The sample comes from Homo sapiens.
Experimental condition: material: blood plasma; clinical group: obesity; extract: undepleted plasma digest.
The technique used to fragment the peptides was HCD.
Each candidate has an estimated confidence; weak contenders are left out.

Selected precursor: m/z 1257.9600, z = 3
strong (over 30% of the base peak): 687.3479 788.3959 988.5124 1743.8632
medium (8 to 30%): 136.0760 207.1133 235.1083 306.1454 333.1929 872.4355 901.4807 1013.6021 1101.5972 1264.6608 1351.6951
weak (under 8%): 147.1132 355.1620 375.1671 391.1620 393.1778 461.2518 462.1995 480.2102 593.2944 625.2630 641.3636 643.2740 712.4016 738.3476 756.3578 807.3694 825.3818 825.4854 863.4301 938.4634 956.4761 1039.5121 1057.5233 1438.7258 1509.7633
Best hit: GSPVNTGVETTTPSKQSNNKYAASSYLSLTPEQWK picked at isotope +1
Confidence: 80%
Lower-ranked matches: none
Observed mass: 3770.858 Da (M+1 peak)
Peak annotations:
- 136.08: Imm-Y
- 147.11: y1
- 207.11: int(YA-CO)
- 235.11: int(YA)
- 306.15: int(YAA)
- 333.19: y2
- 355.16: int(PEQ)
- 393.18: int(YAAS)
- 461.25: y3
- 687.35: y5
- 788.40: y6
- 863.43: y15-H2O 2+
- 872.44: y15 2+
- 901.48: y7
- 988.51: y8
- 1101.60: y9
- 1264.66: y10
- 1351.70: y11
- 1438.73: y12
- 1509.76: y13
- 1743.86: y15